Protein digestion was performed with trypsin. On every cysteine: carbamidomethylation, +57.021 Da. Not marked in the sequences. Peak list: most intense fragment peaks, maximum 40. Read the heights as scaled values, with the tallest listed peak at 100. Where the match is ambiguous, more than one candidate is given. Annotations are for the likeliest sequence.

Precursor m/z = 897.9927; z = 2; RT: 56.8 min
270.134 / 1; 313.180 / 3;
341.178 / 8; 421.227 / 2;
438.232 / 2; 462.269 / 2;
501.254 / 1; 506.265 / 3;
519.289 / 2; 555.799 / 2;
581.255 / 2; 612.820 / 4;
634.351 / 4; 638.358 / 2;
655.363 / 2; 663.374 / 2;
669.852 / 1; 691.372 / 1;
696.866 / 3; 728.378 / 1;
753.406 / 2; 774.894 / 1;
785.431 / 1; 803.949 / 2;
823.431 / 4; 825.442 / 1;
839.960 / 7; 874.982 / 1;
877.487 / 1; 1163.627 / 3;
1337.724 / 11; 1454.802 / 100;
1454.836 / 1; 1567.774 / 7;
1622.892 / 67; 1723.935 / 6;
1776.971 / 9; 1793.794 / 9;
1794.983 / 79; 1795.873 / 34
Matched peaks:
* 638.36 = y6
* 823.43 = y8
* 1454.80 = y15
* 1622.89 = y17
* 1723.94 = y18
* 341.18 = b4
* 438.23 = b5
* 634.35 = b7
* 691.37 = b8
* 663.37 = a8
* 1794.98 = prec
* 462.27 = int PAPPV
* 519.29 = int PAPPVG
Call: ATPAPPVGPALGQHGVNIV
Conf.: 0.90
Other contenders: -
Mods: none | Formula: C81H131N23O23 | Theoretical neutral mass: 1793.9788 Da | Mass error: -4.4 ppm | Cleavages seen: 8 of 18 | Peptide ends: one end was not made by the enzyme | Residues the ladder does not order: P3-A4, P6-V7, P9-L11, G12-Q13, H14-V19